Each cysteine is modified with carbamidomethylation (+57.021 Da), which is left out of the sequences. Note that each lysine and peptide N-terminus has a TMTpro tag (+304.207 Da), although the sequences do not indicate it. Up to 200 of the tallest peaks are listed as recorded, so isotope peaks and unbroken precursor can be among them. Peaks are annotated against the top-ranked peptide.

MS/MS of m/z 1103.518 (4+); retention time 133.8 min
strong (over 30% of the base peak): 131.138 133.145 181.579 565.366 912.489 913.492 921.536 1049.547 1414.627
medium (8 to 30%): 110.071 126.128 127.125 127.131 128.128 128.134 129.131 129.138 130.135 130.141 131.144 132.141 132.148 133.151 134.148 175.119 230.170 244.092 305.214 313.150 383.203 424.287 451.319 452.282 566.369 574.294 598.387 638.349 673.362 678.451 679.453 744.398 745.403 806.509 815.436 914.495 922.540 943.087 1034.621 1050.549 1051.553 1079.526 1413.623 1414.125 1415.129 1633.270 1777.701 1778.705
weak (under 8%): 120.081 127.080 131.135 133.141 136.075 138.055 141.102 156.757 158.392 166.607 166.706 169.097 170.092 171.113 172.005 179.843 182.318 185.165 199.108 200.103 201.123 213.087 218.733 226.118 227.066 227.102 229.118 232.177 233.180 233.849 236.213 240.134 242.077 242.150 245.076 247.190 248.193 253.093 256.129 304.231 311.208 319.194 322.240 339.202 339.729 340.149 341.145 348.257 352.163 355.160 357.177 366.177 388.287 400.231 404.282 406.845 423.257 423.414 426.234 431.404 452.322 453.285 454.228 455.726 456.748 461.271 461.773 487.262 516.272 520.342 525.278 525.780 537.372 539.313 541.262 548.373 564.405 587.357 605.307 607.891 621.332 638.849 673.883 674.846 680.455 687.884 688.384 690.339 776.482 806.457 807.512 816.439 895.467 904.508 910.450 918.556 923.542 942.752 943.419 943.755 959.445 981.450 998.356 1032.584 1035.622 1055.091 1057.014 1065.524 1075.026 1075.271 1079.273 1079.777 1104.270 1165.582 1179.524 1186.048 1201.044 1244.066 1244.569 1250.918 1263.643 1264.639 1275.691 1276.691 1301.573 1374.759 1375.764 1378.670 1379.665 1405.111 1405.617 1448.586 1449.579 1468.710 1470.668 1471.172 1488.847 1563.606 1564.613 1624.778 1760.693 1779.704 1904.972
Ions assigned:
mz,ion
175.119,y1 +R
400.231,y3 +PQ
487.262,y4 +S
574.294,y5 +S
673.362,y6 +V
744.398,y7 +A
815.436,y8 +A
912.489,y9 +P
456.748,y9++
1049.547,y10 +H
525.278,y10++
1263.643,y12 +VD
1378.670,y13 +D
1413.623,y25++
942.752,y25+++
452.282,b1 +F
565.366,b2 +I
678.451,b3 +L
806.509,b4 +Q
921.536,b5 +D
1034.621,b6 +L
383.203,y3-NH3
895.467,y9-NH3
516.272,y10-H2O++
1405.111,y25-NH3++
904.508,b5-NH3
1275.691,b9-H3PO4
1374.759,b10-H3PO4
424.287,a1
537.372,a2
141.102,internal-PA-CO
169.097,internal-PA
171.113,internal-LG
199.108,internal-PE-CO
201.123,internal-DL-CO
226.118,internal-PQ
227.066,internal-ED-H2O
227.102,internal-PE
229.118,internal-DL
240.134,internal-PAA
242.150,internal-LQ
244.092,internal-QD
245.076,internal-ED
253.093,internal-DH
313.150,internal-SPQ
339.202,internal-PAAV
352.163,internal-VDH
357.177,internal-LQD
426.234,internal-PAAVS
110.071,imm H
120.081,imm F
136.075,imm Y
305.214,intact tag
126.128,reporter ion
127.125,reporter ion
127.131,reporter ion
128.128,reporter ion
128.134,reporter ion
129.131,reporter ion
129.138,reporter ion
130.135,reporter ion
130.141,reporter ion
131.135,reporter ion
131.138,reporter ion
131.144,reporter ion
132.141,reporter ion
132.148,reporter ion
133.141,reporter ion
133.145,reporter ion
133.151,reporter ion
134.148,reporter ion
453.285,b1 M+1
525.780,y10++ M+1
566.369,b2 M+1
679.453,b3 M+1
680.455,b3 M+2
745.403,y7 M+1
807.512,b4 M+1
816.439,y8 M+1
913.492,y9 M+1
914.495,y9 M+2
922.540,b5 M+1
923.542,b5 M+2
943.087,y25+++ M+1
943.419,y25+++ M+2
943.755,y25+++ M+3
1035.622,b6 M+1
1050.549,y10 M+1
1051.553,y10 M+2
1264.639,y12 M+1
1276.691,b9-H3PO4 M+1
1375.764,b10-H3PO4 M+1
1379.665,y13 M+1
1405.617,y25-NH3++ M+1
1414.125,y25++ M+1
1414.627,y25++ M+2
1415.129,y25++ M+3
Candidate peptides:
* FILQDLGS(+79.97)DVIPEDDEERGELYDDVDHPAAVSSPQR [99%]
Mods: phosphorylation on S8; Calculated mass: 4410.0501 Da; Bonds covered: 18 of 35; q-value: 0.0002; Protein: Src kinase-associated phosphoprotein 2 (Skap2, Q3UND0); Taxon: Mus musculus; Measured neutral mass: 4410.043 Da; Order not shown by the fragments: G7-I11, P12-D23, V25-D26, P34-Q35

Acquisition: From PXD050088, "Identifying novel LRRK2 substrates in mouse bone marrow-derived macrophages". Species sampled: Mus musculus. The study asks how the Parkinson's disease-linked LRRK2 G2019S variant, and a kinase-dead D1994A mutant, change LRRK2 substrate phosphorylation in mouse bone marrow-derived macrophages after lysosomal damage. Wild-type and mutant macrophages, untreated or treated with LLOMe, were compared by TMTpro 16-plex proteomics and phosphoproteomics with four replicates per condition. The sample: material: bone marrow-derived macrophages. Proteins were cut into peptides with trypsin. Spectra from Orbitrap Eclipse, fragmentation method HCD.